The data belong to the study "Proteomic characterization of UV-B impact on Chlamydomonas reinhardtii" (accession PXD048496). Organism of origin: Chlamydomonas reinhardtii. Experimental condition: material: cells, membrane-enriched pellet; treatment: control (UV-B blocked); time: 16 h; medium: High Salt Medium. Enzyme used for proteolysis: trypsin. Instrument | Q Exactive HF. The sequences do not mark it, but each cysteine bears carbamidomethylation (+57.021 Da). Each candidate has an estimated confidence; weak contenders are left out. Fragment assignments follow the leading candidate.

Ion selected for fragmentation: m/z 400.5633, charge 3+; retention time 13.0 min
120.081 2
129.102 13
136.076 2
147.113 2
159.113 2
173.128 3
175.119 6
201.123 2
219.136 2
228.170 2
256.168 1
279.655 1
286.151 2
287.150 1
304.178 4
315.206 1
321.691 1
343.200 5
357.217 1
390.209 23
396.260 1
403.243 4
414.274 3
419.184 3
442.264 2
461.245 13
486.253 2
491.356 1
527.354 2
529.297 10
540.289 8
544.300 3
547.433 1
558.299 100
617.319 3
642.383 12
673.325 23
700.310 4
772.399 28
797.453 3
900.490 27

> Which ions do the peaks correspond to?
y1 at 175.119 | y3 at 390.209 | y4 at 461.245 | y5 at 558.299 | y5^2 at 279.655 | y6 at 673.325 | y7 at 772.399 | y8 at 900.490 | b2 at 201.123 | b5 at 527.354 | b6 at 642.383 | b6^2 at 321.691 | y2-NH3 at 286.151 | y5-H2O at 540.289 | a2 at 173.128 | internal-VK at 228.170 | internal-KVD at 343.200 | internal-SVKV at 414.274 | internal-VKVD at 442.264

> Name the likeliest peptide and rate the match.
* LSVKVDPASQR (prob. 99%)

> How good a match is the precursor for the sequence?
From the calculated m/z, 400.5629, an error of +0.9 ppm follows.